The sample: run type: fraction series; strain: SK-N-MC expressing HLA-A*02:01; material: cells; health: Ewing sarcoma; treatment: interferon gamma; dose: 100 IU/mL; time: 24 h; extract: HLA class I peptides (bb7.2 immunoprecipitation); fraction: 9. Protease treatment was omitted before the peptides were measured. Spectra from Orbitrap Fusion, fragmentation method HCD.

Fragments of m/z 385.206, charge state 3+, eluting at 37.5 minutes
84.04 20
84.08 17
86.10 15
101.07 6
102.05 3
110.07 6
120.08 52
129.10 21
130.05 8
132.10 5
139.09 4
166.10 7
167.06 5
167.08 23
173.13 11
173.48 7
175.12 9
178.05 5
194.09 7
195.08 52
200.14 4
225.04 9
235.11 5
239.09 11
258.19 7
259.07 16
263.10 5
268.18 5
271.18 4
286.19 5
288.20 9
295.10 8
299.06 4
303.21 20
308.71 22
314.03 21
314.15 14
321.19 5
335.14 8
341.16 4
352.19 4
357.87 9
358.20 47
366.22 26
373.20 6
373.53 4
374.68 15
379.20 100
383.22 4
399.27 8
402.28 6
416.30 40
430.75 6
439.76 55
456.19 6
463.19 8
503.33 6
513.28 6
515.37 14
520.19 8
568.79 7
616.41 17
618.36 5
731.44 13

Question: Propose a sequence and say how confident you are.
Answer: QM[Oxidation]FDTVKRL - high

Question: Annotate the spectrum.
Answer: 132.10 (y1) | 288.20 (y2) | 416.30 (y3) | 515.37 (y4) | 258.19 (y4++) | 616.41 (y5) | 308.71 (y5++) | 731.44 (y6) | 366.22 (y6++) | 439.76 (y7++) | 513.28 (y8++) | 271.18 (y2-NH3) | 399.27 (y3-NH3) | 200.14 (y3-NH3++) | 430.75 (y7-H2O++) | 259.07 (b2-NH3) | 520.19 (b4-H2O) | 101.07 (a1) | 379.20 (p-H2O+++) | 235.11 (internal FD-CO) | 263.10 (internal FD) | 84.04 (imm Q-NH3) | 84.08 (imm K-NH3) | 86.10 (imm L/I) | 120.08 (imm F)

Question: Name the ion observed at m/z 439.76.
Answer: The identity of the m/z 439.76 peak is y7++: the last 7 residues (FDTVKRL), charge 2+.

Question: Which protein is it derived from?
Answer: E3 ubiquitin-protein ligase UBR1 (UBR1, Q8IWV7), residues 980 to 988.

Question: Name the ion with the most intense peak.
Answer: Ion: p-H2O+++. m/z: 379.20. Corresponds to the whole peptide after loss of water.